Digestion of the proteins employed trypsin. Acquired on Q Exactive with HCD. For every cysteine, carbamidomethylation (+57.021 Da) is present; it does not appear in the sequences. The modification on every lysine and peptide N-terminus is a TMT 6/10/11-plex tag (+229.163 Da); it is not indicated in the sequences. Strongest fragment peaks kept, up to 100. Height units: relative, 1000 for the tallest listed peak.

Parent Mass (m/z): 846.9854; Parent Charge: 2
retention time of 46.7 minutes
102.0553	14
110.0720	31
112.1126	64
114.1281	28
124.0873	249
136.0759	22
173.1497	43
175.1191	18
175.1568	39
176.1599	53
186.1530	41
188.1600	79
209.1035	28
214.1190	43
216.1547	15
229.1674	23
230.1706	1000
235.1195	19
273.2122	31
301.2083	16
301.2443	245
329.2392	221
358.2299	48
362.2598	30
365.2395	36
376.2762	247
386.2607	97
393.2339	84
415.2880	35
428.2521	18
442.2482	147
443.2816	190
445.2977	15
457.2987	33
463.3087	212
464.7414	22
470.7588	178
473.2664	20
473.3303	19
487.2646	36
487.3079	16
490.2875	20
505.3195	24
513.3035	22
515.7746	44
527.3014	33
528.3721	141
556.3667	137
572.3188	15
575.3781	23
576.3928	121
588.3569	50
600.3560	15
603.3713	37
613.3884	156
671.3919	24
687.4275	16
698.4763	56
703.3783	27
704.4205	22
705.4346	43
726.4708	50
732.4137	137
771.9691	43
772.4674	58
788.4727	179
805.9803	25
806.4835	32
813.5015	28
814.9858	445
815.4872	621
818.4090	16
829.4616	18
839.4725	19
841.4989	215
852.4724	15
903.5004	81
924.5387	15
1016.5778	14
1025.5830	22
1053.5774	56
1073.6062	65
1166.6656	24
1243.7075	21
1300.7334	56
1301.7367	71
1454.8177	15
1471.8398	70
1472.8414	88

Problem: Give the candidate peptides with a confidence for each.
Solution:
#1 VGGIGIDM[Oxidation]EISK	almost certain, 99%

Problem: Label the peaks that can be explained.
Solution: 102.06: E immonium, 230.17: whole tag, 301.24: a1, 329.24: b1, 376.28: y1, 386.26: b2, 415.29: a3, 443.28: b3, 445.30: y2-H2O, 463.31: y2, 528.37: a4, 556.37: b4, 576.39: y3, 613.39: b5, 687.43: y4-H2O, 698.48: a6, 705.43: y4, 726.47: b6, 788.47: y5-CH4SO, 813.50: a7, 814.99: parent-CH4SO^2, 815.49: parent-CH4SO^2+i, 841.50: b7, 852.47: y5, 903.50: y6-CH4SO, 924.54: b8-CH4SO, 1016.58: y7-CH4SO, 1053.58: b9-CH4SO, 1073.61: y8-CH4SO, 1166.67: b10-CH4SO, 1243.71: y10-CH4SO, 1300.73: y11-CH4SO, 1301.74: y11-CH4SO+i

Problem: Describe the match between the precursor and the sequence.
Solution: The calculated m/z equals 846.9840; accordingly, the error equals +1.7 ppm.

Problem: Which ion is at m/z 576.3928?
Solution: It is y3 at m/z 576.3928: the last 3 residues (ISK), charge 1+.

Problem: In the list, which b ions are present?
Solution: b1, b2, b3, b4, b5, b6 and b7.

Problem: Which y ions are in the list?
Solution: y1, y2, y3, y4 and y5.